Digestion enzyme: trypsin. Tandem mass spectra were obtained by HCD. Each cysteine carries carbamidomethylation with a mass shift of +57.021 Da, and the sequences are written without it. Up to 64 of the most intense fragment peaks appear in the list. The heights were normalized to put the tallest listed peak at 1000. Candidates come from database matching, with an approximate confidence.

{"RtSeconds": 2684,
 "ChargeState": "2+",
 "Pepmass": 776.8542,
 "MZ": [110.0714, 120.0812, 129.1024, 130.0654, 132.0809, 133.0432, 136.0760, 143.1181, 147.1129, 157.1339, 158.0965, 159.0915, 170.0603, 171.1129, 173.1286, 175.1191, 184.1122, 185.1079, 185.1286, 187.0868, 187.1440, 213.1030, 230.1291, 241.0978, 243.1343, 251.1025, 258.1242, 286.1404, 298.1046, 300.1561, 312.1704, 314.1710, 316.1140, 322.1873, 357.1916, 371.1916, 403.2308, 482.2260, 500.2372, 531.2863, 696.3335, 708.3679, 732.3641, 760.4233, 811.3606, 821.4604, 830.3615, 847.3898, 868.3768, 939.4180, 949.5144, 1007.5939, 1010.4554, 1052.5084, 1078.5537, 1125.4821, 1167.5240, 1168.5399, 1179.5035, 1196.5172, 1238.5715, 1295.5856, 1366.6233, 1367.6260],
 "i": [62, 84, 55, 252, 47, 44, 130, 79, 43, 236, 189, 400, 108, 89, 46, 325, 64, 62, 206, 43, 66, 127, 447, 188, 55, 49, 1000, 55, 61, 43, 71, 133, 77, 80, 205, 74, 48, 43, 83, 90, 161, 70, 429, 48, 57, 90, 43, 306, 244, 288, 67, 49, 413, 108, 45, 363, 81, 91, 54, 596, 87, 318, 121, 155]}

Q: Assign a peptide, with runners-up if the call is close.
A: WAVADYDSNGALDR
Confidence: 99%

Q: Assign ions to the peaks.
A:
- imm. Y, 136.0760
- internal-AV-CO, 143.1181
- imm. W, 159.0915
- internal-AV, 171.1129
- y1, 175.1191
- a2, 230.1291
- b2, 258.1242
- internal-VAD, 286.1404
- internal-ALD, 300.1561
- b3, 357.1916
- y3, 403.2308
- y5, 531.2863
- y7, 732.3641
- y8-NH3, 830.3615
- y8, 847.3898
- y9, 1010.4554
- y10, 1125.4821
- y11, 1196.5172
- y12, 1295.5856
- y13, 1366.6233
- y13 iso1, 1367.6260
Apparently also in the isolation window: ALEADIAGDTSGEFR (2+, m/z 776.37): b2 185.1286, b3 314.1710, y2 322.1873, b5 500.2372, y6 696.3335, y7 811.3606, y8 868.3768, y9 939.4180, y11 1167.5240, y12 1238.5715